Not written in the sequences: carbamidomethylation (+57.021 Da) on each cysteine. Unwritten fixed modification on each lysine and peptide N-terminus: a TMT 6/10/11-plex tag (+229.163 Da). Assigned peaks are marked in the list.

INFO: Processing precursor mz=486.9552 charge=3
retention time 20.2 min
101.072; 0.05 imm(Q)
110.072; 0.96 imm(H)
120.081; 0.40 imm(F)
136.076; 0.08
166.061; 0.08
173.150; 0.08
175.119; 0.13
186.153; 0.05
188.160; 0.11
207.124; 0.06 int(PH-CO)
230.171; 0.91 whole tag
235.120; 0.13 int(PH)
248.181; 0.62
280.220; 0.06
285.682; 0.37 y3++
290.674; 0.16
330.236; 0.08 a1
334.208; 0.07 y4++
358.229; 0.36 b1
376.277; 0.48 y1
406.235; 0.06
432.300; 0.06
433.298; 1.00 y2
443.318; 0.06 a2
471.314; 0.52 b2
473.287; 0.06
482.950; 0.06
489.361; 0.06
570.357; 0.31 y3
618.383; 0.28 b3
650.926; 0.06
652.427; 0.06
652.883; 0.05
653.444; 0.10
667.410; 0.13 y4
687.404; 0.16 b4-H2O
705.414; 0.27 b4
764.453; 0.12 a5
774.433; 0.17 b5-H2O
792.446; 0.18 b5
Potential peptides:
1) QLFSSPHGK | firm, 99%
Precursor error: +2.8 ppm
Matched intensity: 78%
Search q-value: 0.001
Source protein: Serotransferrin (TF, P02787)
Position in protein: 302-310
Taxon: Homo sapiens
Measured neutral mass: 1457.844 Da

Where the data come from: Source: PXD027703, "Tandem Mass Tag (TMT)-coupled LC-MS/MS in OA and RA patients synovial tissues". The sample derives from Homo sapiens. Recorded for this sample: run type: fraction series; material: synovial tissue; mixed groups: rheumatoid arthritis pools and osteoarthritis pools; extract: high pH reversed-phase peptide fraction. The digesting enzyme was trypsin. Tandem mass spectra were obtained on Q Exactive by means of HCD fragmentation.